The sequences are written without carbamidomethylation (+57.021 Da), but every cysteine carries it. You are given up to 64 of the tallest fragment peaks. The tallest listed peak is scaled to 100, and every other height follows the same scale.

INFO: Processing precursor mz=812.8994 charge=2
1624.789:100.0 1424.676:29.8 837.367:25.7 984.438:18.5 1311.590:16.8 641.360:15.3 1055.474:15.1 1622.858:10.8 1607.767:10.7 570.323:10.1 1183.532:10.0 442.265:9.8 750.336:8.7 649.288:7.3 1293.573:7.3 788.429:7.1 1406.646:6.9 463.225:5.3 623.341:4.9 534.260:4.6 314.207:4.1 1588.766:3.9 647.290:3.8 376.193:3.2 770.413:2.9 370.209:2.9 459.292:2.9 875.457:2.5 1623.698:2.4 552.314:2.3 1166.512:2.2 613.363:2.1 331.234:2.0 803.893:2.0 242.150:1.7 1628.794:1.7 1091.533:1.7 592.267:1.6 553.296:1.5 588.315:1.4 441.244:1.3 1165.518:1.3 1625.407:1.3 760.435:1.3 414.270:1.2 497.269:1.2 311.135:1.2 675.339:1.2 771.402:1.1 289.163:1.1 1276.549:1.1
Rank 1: TVLQQAFSTDASSNR, 0.99
Mods: none | Theoretical neutral mass: 1623.7853 Da | Error: -0.6 ppm | Measured neutral mass: 1623.784 Da | Order not fixed by the main ion series: T1-V2, N14-R15
Ion assignments: 242.150: internal LQ; 289.163: y2; 314.207: b3; 370.209: internal LQQ; 376.193: y3; 414.270: a4; 441.244: internal LQQA; 442.265: b4; 463.225: y4; 534.260: y5; 552.314: b5-H2O; 553.296: b5-NH3; 570.323: b5; 592.267: y11^2; 613.363: a6; 641.360: b6; 647.290: y12-H2O^2; 649.288: y6; 750.336: y7; 760.435: a7; 770.413: b7-H2O; 771.402: b7-NH3; 788.429: b7; 803.893: p-H2O^2; 837.367: y8; 875.457: b8; 984.438: y9; 1055.474: y10; 1091.533: b10; 1165.518: y11-H2O; 1166.512: y11-NH3; 1183.532: y11; 1293.573: y12-H2O; 1311.590: y12; 1424.676: y13; 1624.789: p

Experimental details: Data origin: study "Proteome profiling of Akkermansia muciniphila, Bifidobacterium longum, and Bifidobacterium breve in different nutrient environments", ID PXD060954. The sample originates from Akkermansia muciniphila ATCC BAA-835. Sample details: strain: ATCC BAA-835; treatment: monoculture; medium: BHI base medium; material: cell pellet; time: 24 h. The protease here was trypsin. MS instrument: timsTOF Pro.